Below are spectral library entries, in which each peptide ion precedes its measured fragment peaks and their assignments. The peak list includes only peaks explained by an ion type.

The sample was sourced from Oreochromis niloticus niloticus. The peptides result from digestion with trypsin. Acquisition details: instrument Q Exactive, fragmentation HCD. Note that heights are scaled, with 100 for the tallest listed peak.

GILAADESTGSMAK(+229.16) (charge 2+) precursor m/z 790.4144
1296.624 <5%> <y(11)>
1225.597 <16%> <y(10)>
1154.557 <19%> <y(9)>
1039.531 <18%> <y(8)>
910.488 <42%> <y(7)>
823.456 <28%> <y(6)>
722.409 <42%> <y(5)>
665.390 <19%> <y(4)>
578.354 <28%> <y(3)>
447.313 <47%> <y(2)>
430.286 <3%> <y(2)-NH3>
426.272 <4%> <b(5)>
376.276 <76%> <y(1)>
371.193 <5%> <internal LAAD>
355.235 <18%> <b(4)>
332.108 <3%> <internal DES>
284.197 <57%> <b(3)>
258.108 <13%> <internal AAD>
256.166 <9%> <internal LAA>
245.077 <15%> <internal DE>
230.170 <100%> <whole tag>
187.072 <5%> <internal AD>
185.129 <18%> <internal LA>
171.113 <37%> <b(2)>
157.134 <10%> <internal LA-CO>
143.118 <43%> <a(2)>
143.082 <5%> <internal AA>
115.087 <4%> <internal AA-CO>
Match probability: 0.99